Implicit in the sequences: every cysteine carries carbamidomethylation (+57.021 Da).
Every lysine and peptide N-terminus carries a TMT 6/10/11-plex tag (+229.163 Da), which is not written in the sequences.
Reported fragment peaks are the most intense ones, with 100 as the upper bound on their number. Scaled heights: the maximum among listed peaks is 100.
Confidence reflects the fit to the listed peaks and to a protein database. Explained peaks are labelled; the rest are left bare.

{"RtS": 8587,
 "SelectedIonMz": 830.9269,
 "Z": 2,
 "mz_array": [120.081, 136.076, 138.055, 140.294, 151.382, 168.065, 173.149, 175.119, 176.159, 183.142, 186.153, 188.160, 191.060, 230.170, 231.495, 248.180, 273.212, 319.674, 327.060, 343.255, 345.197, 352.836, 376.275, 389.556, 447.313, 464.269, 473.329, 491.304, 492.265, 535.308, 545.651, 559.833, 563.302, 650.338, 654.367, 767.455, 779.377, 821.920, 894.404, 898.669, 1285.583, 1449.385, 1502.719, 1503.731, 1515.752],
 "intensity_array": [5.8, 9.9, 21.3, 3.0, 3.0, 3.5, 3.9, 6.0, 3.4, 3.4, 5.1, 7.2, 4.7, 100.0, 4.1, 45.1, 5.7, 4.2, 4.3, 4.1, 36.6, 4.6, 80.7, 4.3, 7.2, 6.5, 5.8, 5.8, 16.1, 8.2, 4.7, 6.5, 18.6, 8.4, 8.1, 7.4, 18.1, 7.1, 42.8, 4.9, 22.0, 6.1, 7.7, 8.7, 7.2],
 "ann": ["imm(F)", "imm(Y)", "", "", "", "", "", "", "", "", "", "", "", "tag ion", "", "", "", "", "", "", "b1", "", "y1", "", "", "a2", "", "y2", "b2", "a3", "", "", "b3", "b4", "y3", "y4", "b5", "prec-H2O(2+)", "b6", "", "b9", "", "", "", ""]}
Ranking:
1) DFASEDIYDK - firm, 99%
Mods: only the fixed ones; Chemical formula: C69[13C]8H115N13[15N]2O25; Calculated mass: 1659.8398 Da; Mass error: -0.3 ppm; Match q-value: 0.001; Protein match: Very-long-chain 3-oxoacyl-CoA reductase (HSD17B12, Q53GQ0); Location: 108-117; Precursor neutral mass: 1659.839 Da; Order not fixed by the main ion series: none

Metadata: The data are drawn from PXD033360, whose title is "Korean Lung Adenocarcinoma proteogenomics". The material is from Homo sapiens. Conditions of this sample: material: lung tissue; clinical group: never-smoker lung adenocarcinoma without EGFR or ALK alteration; extract: tryptic peptides, high-pH reversed-phase fraction, global proteome; fraction: 19. Proteins were digested with trypsin. Instrument = Q Exactive; fragmentation = HCD.